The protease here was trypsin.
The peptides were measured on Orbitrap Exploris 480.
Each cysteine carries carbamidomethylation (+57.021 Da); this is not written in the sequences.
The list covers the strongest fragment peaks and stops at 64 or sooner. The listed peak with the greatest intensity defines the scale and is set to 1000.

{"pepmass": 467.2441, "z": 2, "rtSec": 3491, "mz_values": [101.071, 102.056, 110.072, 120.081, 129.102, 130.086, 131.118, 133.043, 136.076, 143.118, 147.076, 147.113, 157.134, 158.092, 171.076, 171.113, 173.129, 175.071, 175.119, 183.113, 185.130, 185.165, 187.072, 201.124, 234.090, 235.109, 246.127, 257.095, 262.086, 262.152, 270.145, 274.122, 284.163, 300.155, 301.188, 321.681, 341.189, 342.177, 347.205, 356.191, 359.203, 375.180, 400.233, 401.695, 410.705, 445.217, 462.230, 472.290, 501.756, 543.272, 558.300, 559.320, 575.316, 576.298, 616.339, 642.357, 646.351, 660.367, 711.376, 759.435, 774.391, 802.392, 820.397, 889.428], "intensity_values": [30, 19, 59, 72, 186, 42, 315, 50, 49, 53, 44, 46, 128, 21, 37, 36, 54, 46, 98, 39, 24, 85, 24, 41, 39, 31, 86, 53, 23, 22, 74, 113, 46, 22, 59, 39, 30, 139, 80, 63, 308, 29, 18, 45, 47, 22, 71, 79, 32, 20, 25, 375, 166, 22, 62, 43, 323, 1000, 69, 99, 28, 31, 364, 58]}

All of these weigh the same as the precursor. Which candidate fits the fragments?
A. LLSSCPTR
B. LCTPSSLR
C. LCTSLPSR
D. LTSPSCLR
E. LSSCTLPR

C (LCTSLPSR). Matched b and y ions stand at 3 for A, 6 for B, 9 for C, 3 for D and 4 for E.

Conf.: 0.99
Peak assignments: imm. C(cam) 133.043, y1-17 158.092, internal SL-28 173.129, y1 175.119, internal SL-18 183.113, internal SL 201.124, internal CT-28 234.090, a2 246.127, internal CT 262.086, y2 262.152, b2 274.122, y6-18^2+ 321.681, y3-18 341.189, y3-17 342.177, y3 359.203, y7-18^2+ 401.695, y7^2+ 410.705, y4 472.290, y5 559.320, y6-18 642.357, y6 660.367, y7-18 802.392, y7 820.397